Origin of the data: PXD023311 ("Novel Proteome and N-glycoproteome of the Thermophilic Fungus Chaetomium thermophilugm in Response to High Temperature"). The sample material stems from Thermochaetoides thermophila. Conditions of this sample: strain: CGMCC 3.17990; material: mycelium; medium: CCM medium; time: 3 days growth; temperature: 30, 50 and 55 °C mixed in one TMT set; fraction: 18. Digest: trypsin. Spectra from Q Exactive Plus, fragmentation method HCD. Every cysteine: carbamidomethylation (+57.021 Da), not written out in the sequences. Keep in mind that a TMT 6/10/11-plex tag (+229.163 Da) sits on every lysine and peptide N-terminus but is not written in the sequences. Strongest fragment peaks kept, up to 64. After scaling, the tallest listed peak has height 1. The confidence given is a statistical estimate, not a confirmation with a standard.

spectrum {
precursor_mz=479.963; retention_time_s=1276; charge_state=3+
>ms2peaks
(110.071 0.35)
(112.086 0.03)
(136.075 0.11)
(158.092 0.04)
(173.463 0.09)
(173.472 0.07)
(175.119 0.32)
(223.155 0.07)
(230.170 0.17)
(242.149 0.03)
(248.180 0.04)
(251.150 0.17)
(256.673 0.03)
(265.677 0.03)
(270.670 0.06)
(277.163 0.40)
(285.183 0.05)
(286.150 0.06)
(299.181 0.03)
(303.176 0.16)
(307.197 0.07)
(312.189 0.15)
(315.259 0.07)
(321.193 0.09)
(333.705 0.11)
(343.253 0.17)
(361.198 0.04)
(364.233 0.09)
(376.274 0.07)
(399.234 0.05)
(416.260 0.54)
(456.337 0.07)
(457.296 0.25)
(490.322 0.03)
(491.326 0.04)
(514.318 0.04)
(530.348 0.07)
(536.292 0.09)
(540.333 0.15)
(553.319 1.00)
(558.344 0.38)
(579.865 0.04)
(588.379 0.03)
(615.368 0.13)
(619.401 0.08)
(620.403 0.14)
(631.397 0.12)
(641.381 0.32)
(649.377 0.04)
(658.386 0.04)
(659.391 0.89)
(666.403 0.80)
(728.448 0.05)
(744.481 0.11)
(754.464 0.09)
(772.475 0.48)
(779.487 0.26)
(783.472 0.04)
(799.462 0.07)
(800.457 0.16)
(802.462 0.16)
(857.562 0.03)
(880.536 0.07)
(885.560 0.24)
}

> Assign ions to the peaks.
  175.119 y1 +R
  303.176 y2 +Q
  416.260 y3 +L
  553.319 y4 +H
  277.163 y4²⁺
  666.403 y5 +L
  333.705 y5²⁺
  779.487 y6 +I
  880.536 y7 +T
  343.253 b1 +L
  457.296 b2 +N
  558.344 b3 +T
  659.391 b4 +T
  772.475 b5 +I
  885.560 b6 +L
  158.092 y1-NH3
  286.150 y2-NH3
  399.234 y3-NH3
  536.292 y4-NH3
  649.377 y5-NH3
  540.333 b3-H2O
  641.381 b4-H2O
  754.464 b5-H2O
  315.259 a1
  530.348 a3
  631.397 a4
  744.481 a5
  857.562 a6
  223.155 int(LH-CO)
  242.149 int(LQ)
  251.150 int(LH)
  364.233 int(ILH)
  110.071 imm H
  112.086 imm R-NH3
  230.170 cleaved tag

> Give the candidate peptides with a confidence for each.
1. LNTTILHLQR, 99%